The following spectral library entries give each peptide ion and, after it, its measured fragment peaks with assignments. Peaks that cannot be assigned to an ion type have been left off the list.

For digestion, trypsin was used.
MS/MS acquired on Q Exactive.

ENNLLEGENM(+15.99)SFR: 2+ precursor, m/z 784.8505
158.0927: 5 y1-NH3, 175.1194: 26 y1, 200.1397: 20 internal-NL-CO, 226.0826: 30 b2-H2O
228.1344: 8 internal-NL, 229.0939: 9 internal-NN, 243.1339: 11 internal-LE, 244.0936: 46 b2
300.1562: 5 internal-LEG, 301.1150: 5 internal-GEN, 340.1265: 100 b3-H2O, 342.1769: 10 internal-NNL
358.1372: 65 b3, 391.1659: 8 y6-H2O++, 409.2216: 9 y3, 443.2290: 9 a4
453.2100: 30 b4-H2O, 471.2220: 24 b4, 606.3011: 11 y5-CH4SO, 670.3022: 9 y5
792.3633: 61 y7-CH4SO, 856.3640: 61 y7, 921.4080: 84 y8-CH4SO, 985.4072: 75 y8
1034.4900: 66 y9-CH4SO, 1098.4890: 54 y9
Certainty: confident, 99%

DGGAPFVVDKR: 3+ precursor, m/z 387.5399
84.0815: 65 Imm-K-NH3, 88.0401: 61 a1, 120.0809: 96 Imm-F, 145.0607: 16 a2
158.0927: 9 y1-NH3, 173.0556: 47 b2, 175.1189: 65 y1, 230.0770: 37 b3
303.2138: 100 y2, 344.1943: 11 internal-PFV, 418.2379: 16 y3, 430.7537: 62 y7++
517.3099: 35 y4, 616.3756: 44 y5, 763.4508: 18 y6
Certainty: confident, 99%

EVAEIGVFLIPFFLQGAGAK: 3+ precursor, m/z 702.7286
186.0880: 5 internal-QG, 201.0868: 9 internal-AE, 201.1231: 27 a2, 217.1337: 48 internal-PF-CO
229.1188: 5 b2, 245.1288: 33 internal-PF, 275.1713: 8 y3, 304.1652: 9 internal-GVF
392.1958: 12 internal-PFF, 403.2310: 30 y5, 514.2635: 9 y6-NH3, 518.2828: 11 y10++
531.2866: 12 y6, 542.2819: 6 b5, 581.2930: 11 b6-H2O, 644.3656: 8 y7
680.3652: 7 b7-H2O, 698.3736: 21 b7, 791.4453: 45 y8, 845.4442: 21 b8
938.5143: 20 y9, 1035.5607: 100 y10
Certainty: confident, 99%